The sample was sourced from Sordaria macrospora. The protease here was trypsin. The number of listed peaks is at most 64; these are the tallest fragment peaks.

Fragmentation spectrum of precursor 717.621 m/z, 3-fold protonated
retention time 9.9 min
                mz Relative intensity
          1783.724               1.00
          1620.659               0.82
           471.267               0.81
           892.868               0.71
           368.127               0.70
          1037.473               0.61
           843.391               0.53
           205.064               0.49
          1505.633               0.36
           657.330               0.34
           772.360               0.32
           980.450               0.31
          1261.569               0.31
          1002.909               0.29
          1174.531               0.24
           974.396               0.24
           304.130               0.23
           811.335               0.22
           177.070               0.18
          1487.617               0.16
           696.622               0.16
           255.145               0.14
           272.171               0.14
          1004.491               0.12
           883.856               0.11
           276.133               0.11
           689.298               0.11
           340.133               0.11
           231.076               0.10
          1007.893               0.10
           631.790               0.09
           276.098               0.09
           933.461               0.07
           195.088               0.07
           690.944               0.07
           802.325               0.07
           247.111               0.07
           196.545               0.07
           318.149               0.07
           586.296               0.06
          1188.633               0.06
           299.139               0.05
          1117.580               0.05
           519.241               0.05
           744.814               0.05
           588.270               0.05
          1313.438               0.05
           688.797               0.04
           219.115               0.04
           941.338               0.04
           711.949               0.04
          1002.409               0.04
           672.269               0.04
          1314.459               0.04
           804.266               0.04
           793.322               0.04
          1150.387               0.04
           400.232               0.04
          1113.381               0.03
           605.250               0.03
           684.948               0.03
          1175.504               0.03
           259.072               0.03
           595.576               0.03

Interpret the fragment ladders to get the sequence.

Precursor neutral mass is 2149.841 Da (m/z 717.621, charge state 3+).

Series: y; read from: C-terminus; start: water plus a proton (19.018):
y2 272.171: +253.153 = a gap that may be P + R (this step gives no order)
y3 400.232: +128.061 = Q
y4 471.267: +71.035 = A
y5 586.296: +115.029 = D
y6 657.330: +71.034 = A
y7 772.360: +115.030 = D
y8 843.391: +71.031 = A
y9 980.450: +137.059 = H
y10 1037.473: +57.023 = G
y11 1174.531: +137.058 = H
y12 1261.569: +87.038 = S
y14 1505.633: +244.064 = a gap that may be D + E (this step gives no order)
y15 1620.659: +115.026 = D
y16 1783.724: +163.065 = Y
Mass difference, last y ion to MH+: 367.12 = a gap that this step does not resolve

b ions in order from the N-terminus, measured from a proton (1.007):
b2 205.064: +204.057 = a gap that may be G + M(+15.99) (this step gives no order)
b3 368.127: +163.063 = Y

So far the sequence reads (204.057 Da)YYD(244.064 Da)SHGHADADAQ(253.153 Da), with masses in place of the unread parts.

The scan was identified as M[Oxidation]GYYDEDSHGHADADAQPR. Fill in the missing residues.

204.057 = M[Oxidation]G (calculated 204.057)
244.064 = ED (calculated 244.070)
253.153 = PR (calculated 253.154)
Whole peptide: calculated 2149.840 Da, measured 2149.841.

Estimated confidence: firm
Assignments: {"y2": 272.171, "y3": 400.232, "y4": 471.267, "y5": 586.296, "y6": 657.330, "y7": 772.360, "y8": 843.391, "y9": 980.450, "y10": 1037.473, "y10++": 519.241, "y11": 1174.531, "y12": 1261.569, "y13++": 688.797, "y14": 1505.633, "y15": 1620.659, "y16": 1783.724, "y18++": 1002.409, "b2": 205.064, "b3": 368.127, "y2-NH3": 255.145, "y14-H2O": 1487.617, "y14-NH3++": 744.814, "y15-NH3++": 802.325, "y16-NH3++": 883.856, "b3-CH4SO": 304.130, "a2": 177.070, "a3": 340.133, "precursor-NH3+++": 711.949, "internal HG": 195.088}